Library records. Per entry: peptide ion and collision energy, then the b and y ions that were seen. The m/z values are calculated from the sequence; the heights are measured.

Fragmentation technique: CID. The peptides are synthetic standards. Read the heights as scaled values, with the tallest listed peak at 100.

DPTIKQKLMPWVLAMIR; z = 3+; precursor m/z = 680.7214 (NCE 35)
210.125 1 y3^2+
213.087 3 b2
278.160 7 b5^2+
288.203 12 y2
302.186 3 y5^2+
314.135 10 b3
342.190 7 b6^2+
406.237 5 b7^2+
419.243 13 y3
427.219 14 b4
462.779 7 b8^2+
490.281 49 y4
493.286 70 y8^2+
528.299 40 b9^2+
555.314 17 b5
558.806 24 y9^2+
576.826 27 b10^2+
603.365 87 y5
615.349 32 y10^2+
669.866 48 b11^2+
683.372 3 b6
702.433 77 y6
719.400 42 b12^2+
743.425 27 y12^2+
775.942 60 b13^2+
807.473 83 y13^2+
811.460 25 b14^2+
811.467 25 b7
864.015 54 y14^2+
888.512 35 y7
914.539 21 y15^2+
924.551 12 b8
933.523 20 b16^2+
985.565 100 y8
1055.592 40 b9
1116.606 14 y9
1152.645 1 b10
1229.690 5 y10
1338.724 1 b11
1357.785 1 y11
1437.792 1 b12

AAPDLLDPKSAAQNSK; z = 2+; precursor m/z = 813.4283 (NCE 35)
234.145 1 y2
240.134 1 b3
348.188 2 y3
355.161 1 b4
417.227 1 y8^2+
461.256 1 b9^2+
465.754 3 y9^2+
468.245 6 b5
476.246 1 y4
523.267 1 y10^2+
540.290 1 b11^2+
547.283 3 y5
579.809 3 y11^2+
581.329 9 b6
618.321 2 y6
636.351 13 y12^2+
693.865 3 y13^2+
696.356 29 b7
705.353 8 y7
740.376 3 b15^2+
742.391 82 y14^2+
777.910 14 y15^2+
793.409 4 b8
833.448 2 y8
921.504 2 b9
930.500 100 y9
1008.536 2 b10
1045.527 17 y10
1079.573 2 b11
1150.610 3 b12
1158.611 9 y11
1271.695 1 y12
1278.669 2 b13
1386.722 1 y13
1392.712 1 b14
1479.744 1 b15
1483.775 1 y14
1554.812 1 y15

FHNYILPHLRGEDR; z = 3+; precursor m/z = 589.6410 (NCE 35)
175.119 2 y1
200.092 1 b3^2+
210.098 1 y3^2+
238.609 1 y4^2+
281.624 1 b4^2+
285.135 21 b2
290.146 4 y2
316.659 1 y5^2+
338.166 1 b5^2+
373.201 1 y6^2+
394.708 1 b6^2+
399.178 5 b3
419.188 1 y3
443.235 1 b7^2+
476.210 1 y4
490.257 8 y8^2+
546.799 6 y9^2+
562.241 4 b4
603.341 11 y10^2+
632.311 1 y5
646.357 1 b10^2+
675.325 2 b5
684.873 15 y11^2+
739.389 6 b12^2+
741.894 100 y12^2+
745.395 1 y6
788.409 4 b6
796.902 5 b13^2+
810.424 1 y13^2+
882.454 2 y7
885.462 1 b7
979.507 1 y8
1022.521 1 b8
1092.591 1 y9
1135.605 1 b9
1205.675 1 y10
1291.706 1 b10

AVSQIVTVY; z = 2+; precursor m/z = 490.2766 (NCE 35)
171.113 2 b2
182.081 74 y1
258.145 1 b3
281.150 21 y2
382.197 6 y3
386.203 7 b4
481.266 100 y4
499.287 1 b5
594.350 2 y5
598.356 9 b6
699.404 6 b7
722.408 1 y6
798.472 62 b8
809.440 1 y7
908.509 1 y8

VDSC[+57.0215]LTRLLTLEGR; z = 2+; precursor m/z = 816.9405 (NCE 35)
232.140 1 y2
302.135 1 b3
361.183 1 y3
401.245 1 y7^2+
416.703 1 b7^2+
462.165 1 b4
473.245 1 b8^2+
474.267 1 y4
479.296 1 y8^2+
575.249 2 b5
575.315 2 y5
580.311 1 b10^2+
586.362 1 y10^2+
666.377 1 y11^2+
676.297 1 b6
688.399 4 y6
701.374 3 b12^2+
709.893 100 y12^2+
729.885 1 b13^2+
767.406 1 y13^2+
801.483 4 y7
832.398 1 b7
945.482 1 b8
957.584 1 y8
1058.566 3 b9
1058.632 3 y9
1159.614 1 b10
1171.716 1 y10
1272.698 1 b11
1331.746 1 y11
1401.741 7 b12
1418.778 1 y12
1458.762 1 b13
1533.805 1 y13

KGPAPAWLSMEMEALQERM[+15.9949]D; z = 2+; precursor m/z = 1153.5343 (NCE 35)
354.214 7 b4
437.181 8 y3
451.266 1 b5
520.273 1 b10^2+
522.303 4 b6
566.224 10 y4
634.268 1 y10^2+
650.315 1 b12^2+
694.282 14 y5
708.383 12 b7
743.305 13 y12^2+
750.355 1 b14^2+
807.367 11 y6
821.467 25 b8
878.404 33 y7
908.499 9 b9
928.405 2 y15^2+
935.447 6 b17^2+
976.931 16 y16^2+
1007.446 15 y8
1012.450 7 y17^2+
1013.498 27 b18^2+
1039.539 14 b10
1060.976 22 y18^2+
1087.016 35 b19^2+
1089.487 100 y19^2+
1138.487 18 y9

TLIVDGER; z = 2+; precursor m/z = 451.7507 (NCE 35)
175.119 1 y1
215.139 53 b2
238.609 1 y4^2+
304.162 1 y2
328.223 26 b3
344.685 12 y6^2+
361.183 7 y3
401.227 1 y7^2+
427.292 9 b4
476.210 21 y4
542.318 4 b5
575.278 61 y5
599.340 1 b6
688.362 100 y6
728.383 1 b7
801.446 1 y7

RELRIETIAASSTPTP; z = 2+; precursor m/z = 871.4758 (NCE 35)
286.151 4 b2
314.171 3 y3
399.235 3 b3
415.219 1 y4
506.301 1 b8^2+
541.819 3 b9^2+
555.336 3 b4
577.338 5 b10^2+
589.283 2 y6
620.854 4 b11^2+
660.320 2 y7
664.370 8 b12^2+
668.420 4 b5
672.362 1 y13^2+
714.894 18 b13^2+
763.420 4 b14^2+
793.425 2 y15^2+
797.463 10 b6
813.944 100 b15^2+
898.510 1 b7
945.489 1 y10
1011.595 3 b8
1082.632 2 b9
1153.669 3 b10
1187.615 1 y12
1240.701 1 b11
1327.733 1 b12
1343.717 1 y13
1428.781 1 b13
1456.801 10 y14
1585.843 2 y15

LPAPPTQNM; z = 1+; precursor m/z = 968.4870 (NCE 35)
379.234 1 b4
392.160 1 y3
476.287 1 b5
493.208 1 y4
577.334 1 b6
590.260 4 y5
687.313 100 y6
705.393 6 b7
758.350 9 y7
819.436 4 b8
855.403 4 y8

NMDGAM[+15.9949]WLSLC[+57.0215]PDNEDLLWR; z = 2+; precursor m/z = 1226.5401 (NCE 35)
361.118 3 b3
361.198 3 y2
418.139 1 b4
474.282 5 y3
489.176 1 b5
587.366 6 y4
636.212 2 b6
659.298 1 y10^2+
702.393 5 y5
759.356 2 y12^2+
822.291 6 b7
831.436 6 y6
935.375 16 b8
945.479 14 y7
982.456 5 y15^2+
1022.407 5 b9
1046.485 6 y17^2+
1060.506 3 y8
1103.998 3 y18^2+
1135.491 17 b10
1157.559 100 y9
1169.519 5 y19^2+
1295.522 17 b11
1317.589 91 y10
1392.574 1 b12
1430.673 23 y11
1507.601 3 b13
1517.705 82 y12
1621.644 1 b14
1630.789 15 y13
1750.687 2 b15
1816.869 10 y14
1865.714 2 b16
1963.904 3 y15
1978.798 3 b17